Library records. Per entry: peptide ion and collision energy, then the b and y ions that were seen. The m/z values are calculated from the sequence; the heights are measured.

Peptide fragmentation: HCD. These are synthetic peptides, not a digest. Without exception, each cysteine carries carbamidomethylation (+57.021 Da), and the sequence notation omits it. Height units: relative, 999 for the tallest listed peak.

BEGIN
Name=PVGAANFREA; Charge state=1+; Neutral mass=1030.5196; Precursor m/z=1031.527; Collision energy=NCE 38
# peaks
{197.128, 380} <b2>
{219.098, 30} <y2>
{254.150, 999} <b3>
{325.187, 829} <b4>
{375.199, 170} <y3>
{396.224, 470} <b5>
{510.267, 230} <b6>
{522.267, 240} <y4>
{636.310, 90} <y5>
{657.336, 140} <b7>
{707.347, 60} <y6>
{778.384, 50} <y7>
{813.437, 210} <b8>
{835.406, 60} <y8>
{942.479, 130} <b9>
END

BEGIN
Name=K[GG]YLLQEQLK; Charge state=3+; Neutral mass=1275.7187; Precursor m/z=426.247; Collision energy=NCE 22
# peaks
{136.074, 40} <Y immonium>
{147.113, 90} <y1>
{260.150, 40} <b3^2>
{260.197, 70} <y2>
{316.692, 20} <b4^2>
{323.182, 70} <y5^2>
{379.724, 140} <y6^2>
{380.721, 40} <b5^2>
{388.255, 50} <y3>
{406.208, 410} <b2>
{436.266, 30} <y7^2>
{517.298, 470} <y4>
{519.293, 999} <b3>
{632.377, 260} <b4>
{645.357, 829} <y5>
{758.441, 420} <y6>
{760.435, 50} <b5>
{871.525, 30} <y7>
END

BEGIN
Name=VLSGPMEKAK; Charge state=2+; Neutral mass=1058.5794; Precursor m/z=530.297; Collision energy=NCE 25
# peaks
{147.113, 40} <y1>
{213.160, 350} <b2>
{218.150, 20} <y2>
{300.192, 60} <b3>
{346.245, 30} <y3>
{352.194, 30} <y6^2>
{380.705, 40} <y7^2>
{424.221, 460} <y8^2>
{480.763, 230} <y9^2>
{703.381, 110} <y6>
{760.402, 150} <y7>
{842.444, 20} <b8>
{847.434, 999} <y8>
{913.481, 30} <b9>
{960.518, 40} <y9>
END

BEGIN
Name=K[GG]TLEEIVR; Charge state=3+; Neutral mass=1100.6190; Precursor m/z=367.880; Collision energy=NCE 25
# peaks
{175.119, 490} <y1>
{194.139, 90} <y3^2>
{274.187, 609} <y2>
{344.193, 340} <b2>
{387.271, 519} <y3>
{457.277, 380} <b3>
{516.314, 989} <y4>
{586.320, 200} <b4>
{645.357, 999} <y5>
{715.362, 170} <b5>
{758.441, 100} <y6>
END

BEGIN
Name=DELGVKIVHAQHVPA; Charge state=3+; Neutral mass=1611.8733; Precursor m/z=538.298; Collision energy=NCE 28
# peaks
{187.108, 999} <y2>
{245.077, 125} <b2>
{286.176, 34} <y3>
{380.198, 23} <y7^2>
{415.182, 34} <b4>
{496.282, 11} <b9^2>
{531.801, 23} <b10^2>
{550.322, 23} <y10^2>
{595.830, 45} <b11^2>
{628.367, 57} <y12^2>
{664.359, 397} <b12^2>
{684.909, 45} <y13^2>
{713.894, 420} <b13^2>
{755.430, 11} <b7>
{759.390, 23} <y7>
{762.420, 34} <b14^2>
{854.498, 23} <b8>
{1190.653, 34} <b11>
END

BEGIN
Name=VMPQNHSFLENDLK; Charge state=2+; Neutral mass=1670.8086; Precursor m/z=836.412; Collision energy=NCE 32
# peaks
{147.113, 190} <y1>
{231.116, 70} <b2>
{260.197, 300} <y2>
{375.224, 50} <y3>
{489.267, 90} <y4>
{551.780, 20} <y9^2>
{608.801, 60} <y10^2>
{618.309, 80} <y5>
{672.831, 40} <y11^2>
{707.329, 30} <b6>
{721.357, 999} <y12^2>
{731.393, 70} <y6>
{786.877, 110} <y13^2>
{794.361, 20} <b7>
{878.462, 90} <y7>
{941.430, 10} <b8>
{965.494, 190} <y8>
{1054.514, 20} <b9>
{1102.553, 120} <y9>
{1216.596, 130} <y10>
{1344.654, 40} <y11>
{1412.626, 30} <b12>
{1441.707, 150} <y12>
END

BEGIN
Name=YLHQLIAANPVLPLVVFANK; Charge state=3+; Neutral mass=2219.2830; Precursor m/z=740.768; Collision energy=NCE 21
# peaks
{261.156, 10} <y2>
{332.193, 20} <y3>
{420.242, 10} <b7^2>
{444.271, 390} <y8^2>
{455.761, 30} <b8^2>
{479.261, 50} <y4>
{500.813, 140} <y9^2>
{512.782, 210} <b9^2>
{561.309, 330} <b10^2>
{578.330, 50} <y5>
{598.874, 370} <y11^2>
{610.843, 559} <b11^2>
{655.356, 20} <b5>
{655.895, 50} <y12^2>
{667.385, 240} <b12^2>
{677.398, 50} <y6>
{715.911, 20} <b13^2>
{768.440, 60} <b6>
{772.453, 10} <b14^2>
{790.482, 20} <y7>
{821.988, 20} <b15^2>
{839.477, 60} <b7>
{871.522, 10} <b16^2>
{887.535, 999} <y8>
{910.515, 100} <b8>
{1000.619, 360} <y9>
{1024.557, 320} <b9>
{1099.687, 40} <y10>
{1196.740, 110} <y11>
{1220.679, 70} <b11>
{1333.763, 80} <b12>
END

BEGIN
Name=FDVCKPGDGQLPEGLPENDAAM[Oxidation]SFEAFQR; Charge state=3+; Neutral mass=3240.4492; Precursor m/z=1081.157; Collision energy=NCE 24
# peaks
{175.119, 30} <y1>
{263.103, 20} <b2>
{303.178, 70} <y2>
{362.171, 20} <b3>
{450.246, 60} <y3>
{521.283, 100} <y4>
{522.202, 50} <b4>
{609.285, 20} <b11^2>
{650.297, 50} <b5>
{650.326, 40} <y5>
{750.843, 80} <b14^2>
{797.394, 40} <y6>
{804.371, 20} <b7>
{807.385, 120} <b15^2>
{814.854, 999} <y14^2>
{871.396, 30} <y15^2>
{884.426, 140} <y7>
{899.907, 50} <y16^2>
{919.398, 60} <b8>
{920.433, 40} <b17^2>
{1012.955, 480} <y18^2>
{1031.462, 150} <y8>
{1034.968, 20} <b19^2>
{1069.497, 60} <y19^2>
{1070.486, 70} <b20^2>
{1102.499, 100} <y9>
{1104.478, 90} <b10>
{1106.005, 30} <b21^2>
{1162.037, 40} <y21^2>
{1173.536, 190} <y10>
{1179.522, 30} <b22^2>
{1217.562, 420} <b11>
{1219.550, 40} <y22^2>
{1288.563, 80} <y11>
{1296.587, 160} <y24^2>
{1402.606, 50} <y12>
{1443.657, 60} <b13>
{1500.679, 30} <b14>
{1613.763, 230} <b15>
{1628.701, 380} <y14>
{1798.807, 30} <y16>
END